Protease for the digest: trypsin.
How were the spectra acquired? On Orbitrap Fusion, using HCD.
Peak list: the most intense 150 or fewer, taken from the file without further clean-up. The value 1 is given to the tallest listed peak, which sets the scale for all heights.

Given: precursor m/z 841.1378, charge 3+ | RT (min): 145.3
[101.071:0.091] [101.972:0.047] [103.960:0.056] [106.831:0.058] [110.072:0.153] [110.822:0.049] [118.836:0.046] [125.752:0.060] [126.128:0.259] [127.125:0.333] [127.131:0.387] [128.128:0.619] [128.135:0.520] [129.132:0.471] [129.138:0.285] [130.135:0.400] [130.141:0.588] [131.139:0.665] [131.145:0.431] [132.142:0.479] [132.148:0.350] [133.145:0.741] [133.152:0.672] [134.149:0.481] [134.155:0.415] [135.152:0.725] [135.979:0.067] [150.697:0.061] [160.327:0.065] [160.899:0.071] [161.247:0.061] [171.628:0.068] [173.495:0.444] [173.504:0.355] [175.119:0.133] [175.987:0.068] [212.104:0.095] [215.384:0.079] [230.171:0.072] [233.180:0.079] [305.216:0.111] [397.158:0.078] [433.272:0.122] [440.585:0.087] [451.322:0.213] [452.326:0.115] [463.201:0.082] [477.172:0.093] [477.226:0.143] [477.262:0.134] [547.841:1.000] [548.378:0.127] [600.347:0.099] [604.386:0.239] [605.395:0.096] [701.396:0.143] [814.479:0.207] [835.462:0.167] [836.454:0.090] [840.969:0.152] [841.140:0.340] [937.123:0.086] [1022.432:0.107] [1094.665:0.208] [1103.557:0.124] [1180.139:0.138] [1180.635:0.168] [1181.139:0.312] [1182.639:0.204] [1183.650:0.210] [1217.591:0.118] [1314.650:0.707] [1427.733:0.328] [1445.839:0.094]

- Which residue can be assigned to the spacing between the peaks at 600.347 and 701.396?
  gap=101.049; residue=threonine (T); residue mass=101.048

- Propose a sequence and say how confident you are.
  [TMTpro]-K[TMTpro]LEDIPNC[Carbamidomethyl]EITPVQTR
Confidence: very high

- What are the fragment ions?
  101.071	Q immonium
126.128	reporter
127.125	reporter
127.131	reporter
128.128	reporter
128.135	reporter
129.132	reporter
129.138	reporter
130.135	reporter
130.141	reporter
131.139	reporter
131.145	reporter
132.142	reporter
132.148	reporter
133.145	reporter
133.152	reporter
134.149	reporter
134.155	reporter
135.152	reporter
175.119	y1
212.104	int. PN
305.216	intact tag
547.841	b4^2+
600.347	y5
604.386	b5^2+
701.396	y6
814.479	y7
835.462	p-17^3+
841.140	p^3+
1094.665	b4
1103.557	y9
1217.591	y10
1314.650	y11
1427.733	y12

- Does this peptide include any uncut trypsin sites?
  Cleavage did not occur after K1; the total is 1.